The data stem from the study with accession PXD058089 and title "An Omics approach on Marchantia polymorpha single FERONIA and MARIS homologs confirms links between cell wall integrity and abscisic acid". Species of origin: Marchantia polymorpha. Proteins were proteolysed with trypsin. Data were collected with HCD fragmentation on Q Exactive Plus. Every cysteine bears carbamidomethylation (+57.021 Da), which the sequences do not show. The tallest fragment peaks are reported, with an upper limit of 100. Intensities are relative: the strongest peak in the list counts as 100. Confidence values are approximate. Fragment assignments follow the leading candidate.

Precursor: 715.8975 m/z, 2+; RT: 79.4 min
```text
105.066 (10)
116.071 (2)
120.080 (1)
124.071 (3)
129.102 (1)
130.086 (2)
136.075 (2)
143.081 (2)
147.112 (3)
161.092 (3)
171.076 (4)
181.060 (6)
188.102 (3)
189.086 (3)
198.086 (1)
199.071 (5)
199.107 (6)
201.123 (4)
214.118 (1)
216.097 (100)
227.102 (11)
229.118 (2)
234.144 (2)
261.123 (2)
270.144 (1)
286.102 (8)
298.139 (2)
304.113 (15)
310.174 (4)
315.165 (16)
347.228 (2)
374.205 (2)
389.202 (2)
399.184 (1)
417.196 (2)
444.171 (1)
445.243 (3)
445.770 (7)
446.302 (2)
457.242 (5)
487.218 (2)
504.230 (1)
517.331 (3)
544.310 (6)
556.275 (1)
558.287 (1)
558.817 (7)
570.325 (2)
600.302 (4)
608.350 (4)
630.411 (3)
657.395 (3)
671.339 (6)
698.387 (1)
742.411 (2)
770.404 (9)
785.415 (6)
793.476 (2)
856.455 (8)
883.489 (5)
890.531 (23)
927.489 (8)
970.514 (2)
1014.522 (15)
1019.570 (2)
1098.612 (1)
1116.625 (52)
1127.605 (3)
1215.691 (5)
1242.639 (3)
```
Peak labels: 129.102 -> y1-18; 130.086 -> y1-17; 136.075 -> imm(Y); 147.112 -> y1; 188.102 -> a2; 198.086 -> b2-18; 199.071 -> b2-17; 199.107 -> int. PE-28; 201.123 -> int. IS; 216.097 -> b2; 227.102 -> int. PE; 234.144 -> y2; 261.123 -> int. PY; 298.139 -> b3-17; 315.165 -> b3; 347.228 -> y3; 374.205 -> int. PYL; 445.243 -> int. PYLA; 445.770 -> y8^2; 487.218 -> int. PEPY; 517.331 -> y5; 544.310 -> int. PYLAV; 558.817 -> y10^2; 600.302 -> int. PEPYL; 608.350 -> y11^2; 630.411 -> y6; 657.395 -> int. PYLAVI; 671.339 -> int. PEPYLA; 793.476 -> y7; 890.531 -> y8; 1019.570 -> y9; 1098.612 -> y10-18; 1116.625 -> y10; 1215.691 -> y11
Candidate peptides: {"SQVPEPYLAVISK": "99%"}
Precursor error: -0.9 ppm
Matched intensity: 67%
Cleavages seen: 10 of 12
Protein match: mitogen-activated protein kinase kinase (AXG93_3384s1920, A0A176WF22)
Taxon: Marchantia polymorpha
Observed mass: 1429.780 Da
Probable second peptide in the scan: STDLSAASQLFYK (2+), giving 189.086 -> b2; 304.113 -> b3; 310.174 -> y2; 417.196 -> b4; 457.242 -> y3; 504.230 -> b5; 570.325 -> y4; 698.387 -> y5; 785.415 -> y6; 856.455 -> y7; 927.489 -> y8; 1014.522 -> y9; 1127.605 -> y10; 1242.639 -> y11